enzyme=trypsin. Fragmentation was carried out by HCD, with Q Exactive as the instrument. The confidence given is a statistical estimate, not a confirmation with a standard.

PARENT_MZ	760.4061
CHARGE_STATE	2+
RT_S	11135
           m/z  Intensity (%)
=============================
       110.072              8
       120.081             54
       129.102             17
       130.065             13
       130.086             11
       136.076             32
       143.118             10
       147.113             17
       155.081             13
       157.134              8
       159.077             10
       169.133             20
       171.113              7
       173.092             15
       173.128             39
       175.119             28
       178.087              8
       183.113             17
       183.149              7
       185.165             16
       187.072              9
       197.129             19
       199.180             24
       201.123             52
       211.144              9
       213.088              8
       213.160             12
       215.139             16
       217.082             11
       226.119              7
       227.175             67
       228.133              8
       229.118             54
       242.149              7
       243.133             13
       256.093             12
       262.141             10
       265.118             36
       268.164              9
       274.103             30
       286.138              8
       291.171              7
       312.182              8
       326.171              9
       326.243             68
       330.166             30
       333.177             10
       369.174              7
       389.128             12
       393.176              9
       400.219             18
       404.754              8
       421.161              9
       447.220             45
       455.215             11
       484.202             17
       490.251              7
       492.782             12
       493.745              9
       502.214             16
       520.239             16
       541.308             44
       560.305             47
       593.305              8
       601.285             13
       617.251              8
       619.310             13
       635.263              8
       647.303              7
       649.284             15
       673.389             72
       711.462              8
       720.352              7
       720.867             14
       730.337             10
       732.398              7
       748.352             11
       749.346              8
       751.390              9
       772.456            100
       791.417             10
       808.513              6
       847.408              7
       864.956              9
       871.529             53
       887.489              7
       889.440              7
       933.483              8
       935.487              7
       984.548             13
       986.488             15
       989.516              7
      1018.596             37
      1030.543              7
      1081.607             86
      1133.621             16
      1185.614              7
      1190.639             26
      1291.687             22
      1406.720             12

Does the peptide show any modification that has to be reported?
No, none to report.

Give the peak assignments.
  147.11 y1 +K
  560.31 y5
  772.46 y7 +IV
  871.53 y8 +V
  1018.60 y9 +F
  1133.62 y10 +D
  1190.64 y11 +G
  1291.69 y12 +T
  1406.72 y13 +D
  229.12 b2 +LD
  330.17 b3 +T
  502.21 b5 +GD
  649.28 b6 +F
  748.35 b7 +V
  129.10 y1-H2O
  130.09 y1-NH3
  369.17 b4-H2O
  484.20 b5-H2O
  730.34 b7-H2O
  201.12 a2
  720.35 a7
  256.09 internal-DTG-H2O
  274.10 internal-DTG
  389.13 internal-DTGD
  120.08 immonium F
  749.35 b7 isotope

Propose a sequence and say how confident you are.
LDTGDFVIVVNAEK [98%]